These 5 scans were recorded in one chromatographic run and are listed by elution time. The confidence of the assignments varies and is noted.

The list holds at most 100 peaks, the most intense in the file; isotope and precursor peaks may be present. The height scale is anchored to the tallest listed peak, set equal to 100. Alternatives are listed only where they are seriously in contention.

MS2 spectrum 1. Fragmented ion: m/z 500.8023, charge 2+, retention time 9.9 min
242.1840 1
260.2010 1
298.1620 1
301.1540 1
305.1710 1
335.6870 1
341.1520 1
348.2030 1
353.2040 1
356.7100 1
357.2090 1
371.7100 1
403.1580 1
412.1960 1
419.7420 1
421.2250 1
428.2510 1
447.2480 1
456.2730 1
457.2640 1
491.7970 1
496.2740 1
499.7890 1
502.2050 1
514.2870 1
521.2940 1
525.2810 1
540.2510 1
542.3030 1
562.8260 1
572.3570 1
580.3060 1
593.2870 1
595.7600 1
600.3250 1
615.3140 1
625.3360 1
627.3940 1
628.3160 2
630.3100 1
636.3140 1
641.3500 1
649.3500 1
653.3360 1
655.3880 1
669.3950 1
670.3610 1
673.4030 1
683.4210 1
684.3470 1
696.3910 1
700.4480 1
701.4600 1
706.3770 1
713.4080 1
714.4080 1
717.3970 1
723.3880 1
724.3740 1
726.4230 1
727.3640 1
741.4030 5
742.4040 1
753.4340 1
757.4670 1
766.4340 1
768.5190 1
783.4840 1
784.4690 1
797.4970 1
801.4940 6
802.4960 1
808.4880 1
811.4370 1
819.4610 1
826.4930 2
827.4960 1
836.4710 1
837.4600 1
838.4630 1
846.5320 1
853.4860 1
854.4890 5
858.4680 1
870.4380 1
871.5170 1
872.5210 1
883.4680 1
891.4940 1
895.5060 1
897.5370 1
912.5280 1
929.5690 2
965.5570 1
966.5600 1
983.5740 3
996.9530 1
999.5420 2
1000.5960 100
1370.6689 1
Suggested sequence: AQTGRNLLK
Conf.: 0.99
Explained intensity: 87%
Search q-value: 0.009
Protein match: V-type proton ATPase subunit D (ATP6V1D, Q9Y5K8)
Residues the ladder does not order: G4-N6
Peak labels: 260.2010 (y2); 700.4480 (y6); 801.4940 (y7); 929.5690 (y8); 301.1540 (b3); 628.3160 (b6); 741.4030 (b7); 854.4890 (b8); 242.1840 (y2-18); 683.4210 (y6-17); 783.4840 (y7-18); 784.4690 (y7-17); 912.5280 (y8-17); 456.2730 (y8-18^2); 341.1520 (b4-17); 496.2740 (b5-18); 723.3880 (b7-18); 724.3740 (b7-17); 836.4710 (b8-18); 837.4600 (b8-17); 600.3250 (a6); 713.4080 (a7); 826.4930 (a8); 491.7970 (p-18^2); 1000.5960 (p); 701.4600 (y6 M+1); 714.4080 (a7 M+1); 742.4040 (b7 M+1); 802.4960 (y7 M+1); 827.4960 (a8 M+1); 838.4630 (b8-17 M+1)

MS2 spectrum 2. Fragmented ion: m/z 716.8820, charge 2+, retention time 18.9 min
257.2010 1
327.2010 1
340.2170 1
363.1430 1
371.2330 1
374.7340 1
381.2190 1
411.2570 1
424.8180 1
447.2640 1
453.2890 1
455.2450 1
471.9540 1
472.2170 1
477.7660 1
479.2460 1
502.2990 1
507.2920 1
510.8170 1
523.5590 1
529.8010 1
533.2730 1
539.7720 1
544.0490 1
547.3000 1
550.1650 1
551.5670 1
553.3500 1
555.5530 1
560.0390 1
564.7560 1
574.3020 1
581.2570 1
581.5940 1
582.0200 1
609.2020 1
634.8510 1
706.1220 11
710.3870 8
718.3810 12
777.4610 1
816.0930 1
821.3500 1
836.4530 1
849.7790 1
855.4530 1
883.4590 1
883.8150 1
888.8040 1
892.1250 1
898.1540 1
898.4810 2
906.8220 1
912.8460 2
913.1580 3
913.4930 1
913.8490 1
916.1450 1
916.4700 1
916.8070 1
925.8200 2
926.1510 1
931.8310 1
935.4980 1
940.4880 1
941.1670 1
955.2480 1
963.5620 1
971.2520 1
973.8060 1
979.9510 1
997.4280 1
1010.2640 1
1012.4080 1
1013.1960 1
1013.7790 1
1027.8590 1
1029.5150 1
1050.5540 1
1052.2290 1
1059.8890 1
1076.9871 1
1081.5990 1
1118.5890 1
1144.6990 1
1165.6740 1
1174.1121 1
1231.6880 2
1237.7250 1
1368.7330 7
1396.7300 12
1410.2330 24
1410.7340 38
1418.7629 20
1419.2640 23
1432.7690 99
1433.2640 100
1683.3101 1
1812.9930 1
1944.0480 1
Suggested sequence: not identified

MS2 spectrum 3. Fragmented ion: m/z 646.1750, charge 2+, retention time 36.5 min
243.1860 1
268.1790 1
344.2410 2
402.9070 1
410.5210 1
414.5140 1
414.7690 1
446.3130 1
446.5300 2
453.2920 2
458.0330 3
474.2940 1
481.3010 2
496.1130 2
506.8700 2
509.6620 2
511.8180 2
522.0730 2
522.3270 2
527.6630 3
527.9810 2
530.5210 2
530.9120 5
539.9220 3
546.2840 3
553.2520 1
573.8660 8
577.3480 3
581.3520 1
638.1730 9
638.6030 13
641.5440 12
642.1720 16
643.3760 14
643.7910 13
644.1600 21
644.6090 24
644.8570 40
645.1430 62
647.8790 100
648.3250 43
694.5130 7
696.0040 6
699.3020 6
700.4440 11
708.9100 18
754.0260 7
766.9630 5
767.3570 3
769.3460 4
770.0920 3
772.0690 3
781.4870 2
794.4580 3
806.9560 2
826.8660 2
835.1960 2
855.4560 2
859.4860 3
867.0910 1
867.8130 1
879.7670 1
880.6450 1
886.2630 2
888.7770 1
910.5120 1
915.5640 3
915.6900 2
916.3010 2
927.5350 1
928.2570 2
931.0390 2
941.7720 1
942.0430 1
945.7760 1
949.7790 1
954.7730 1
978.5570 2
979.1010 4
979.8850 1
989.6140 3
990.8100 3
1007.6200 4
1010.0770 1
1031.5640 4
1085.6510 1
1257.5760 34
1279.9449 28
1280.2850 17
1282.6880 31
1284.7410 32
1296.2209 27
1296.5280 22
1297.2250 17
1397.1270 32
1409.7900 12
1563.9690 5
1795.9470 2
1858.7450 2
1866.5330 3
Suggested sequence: not identified

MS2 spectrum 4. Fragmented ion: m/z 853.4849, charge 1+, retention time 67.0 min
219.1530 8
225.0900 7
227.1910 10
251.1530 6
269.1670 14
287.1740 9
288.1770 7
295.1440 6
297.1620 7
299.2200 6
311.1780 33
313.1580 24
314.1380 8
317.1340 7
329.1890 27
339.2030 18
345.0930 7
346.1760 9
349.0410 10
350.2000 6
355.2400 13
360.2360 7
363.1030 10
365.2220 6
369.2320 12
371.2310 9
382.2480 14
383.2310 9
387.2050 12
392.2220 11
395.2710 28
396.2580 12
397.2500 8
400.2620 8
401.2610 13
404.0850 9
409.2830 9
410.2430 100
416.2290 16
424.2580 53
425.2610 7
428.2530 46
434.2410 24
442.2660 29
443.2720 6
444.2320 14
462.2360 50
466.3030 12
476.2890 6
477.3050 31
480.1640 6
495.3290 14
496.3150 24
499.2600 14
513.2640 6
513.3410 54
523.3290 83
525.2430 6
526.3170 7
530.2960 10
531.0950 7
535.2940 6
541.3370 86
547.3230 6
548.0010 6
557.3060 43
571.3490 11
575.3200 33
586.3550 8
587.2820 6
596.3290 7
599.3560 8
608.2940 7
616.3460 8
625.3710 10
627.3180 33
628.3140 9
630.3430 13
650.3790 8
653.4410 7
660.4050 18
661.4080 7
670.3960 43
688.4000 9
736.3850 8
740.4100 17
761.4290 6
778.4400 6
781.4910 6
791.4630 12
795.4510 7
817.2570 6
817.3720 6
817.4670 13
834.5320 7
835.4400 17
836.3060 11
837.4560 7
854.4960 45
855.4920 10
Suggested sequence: LIAGSVFF
Conf.: 0.75
Next best: ILQSVFF, probability 0.20
Peak labels, taking the likeliest candidate: 313.1580 (y2); 499.2600 (y4); 627.3180 (y6); 740.4100 (y7); 355.2400 (b4); 442.2660 (b5); 541.3370 (b6); 688.4000 (b7); 295.1440 (y2-18); 424.2580 (b5-18); 523.3290 (b6-18); 670.3960 (b7-18); 513.3410 (a6); 660.4050 (a7); 329.1890 (int. IAGS); 425.2610 (b5-18 M+1); 443.2720 (b5 M+1); 628.3140 (y6 M+1); 661.4080 (a7 M+1)

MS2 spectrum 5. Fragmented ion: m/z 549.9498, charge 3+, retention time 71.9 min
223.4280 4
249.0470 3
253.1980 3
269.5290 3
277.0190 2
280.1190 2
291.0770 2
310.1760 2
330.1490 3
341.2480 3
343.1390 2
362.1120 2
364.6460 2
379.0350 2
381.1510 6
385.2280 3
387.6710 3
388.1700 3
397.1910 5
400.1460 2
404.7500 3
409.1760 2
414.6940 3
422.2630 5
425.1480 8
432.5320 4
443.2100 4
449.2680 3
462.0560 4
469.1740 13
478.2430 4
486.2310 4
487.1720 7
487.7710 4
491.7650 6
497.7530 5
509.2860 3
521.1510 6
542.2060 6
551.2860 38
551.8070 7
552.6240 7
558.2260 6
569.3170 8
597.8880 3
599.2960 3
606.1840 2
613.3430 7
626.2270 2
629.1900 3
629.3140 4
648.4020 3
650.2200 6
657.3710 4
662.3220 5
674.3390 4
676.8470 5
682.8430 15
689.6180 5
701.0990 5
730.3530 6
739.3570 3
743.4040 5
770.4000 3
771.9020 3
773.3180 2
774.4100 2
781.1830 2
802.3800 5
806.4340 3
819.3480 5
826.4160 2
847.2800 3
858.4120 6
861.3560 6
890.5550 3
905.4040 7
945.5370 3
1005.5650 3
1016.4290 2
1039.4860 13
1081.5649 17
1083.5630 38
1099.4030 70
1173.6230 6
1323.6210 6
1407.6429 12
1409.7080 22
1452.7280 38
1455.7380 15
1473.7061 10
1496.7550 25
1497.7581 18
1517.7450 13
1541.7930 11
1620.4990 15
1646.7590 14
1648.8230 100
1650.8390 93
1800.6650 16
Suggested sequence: not identified

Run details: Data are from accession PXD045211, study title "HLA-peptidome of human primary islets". The sample comes from Homo sapiens. Sample conditions: material: pancreatic islets; clinical group: non-diabetic donor; treatment: none (untreated); extract: HLA class I-bound peptides (W6/32 immunoprecipitation). Data were acquired on peptides that had not been treated with a protease. Recorded on timsTOF SCP.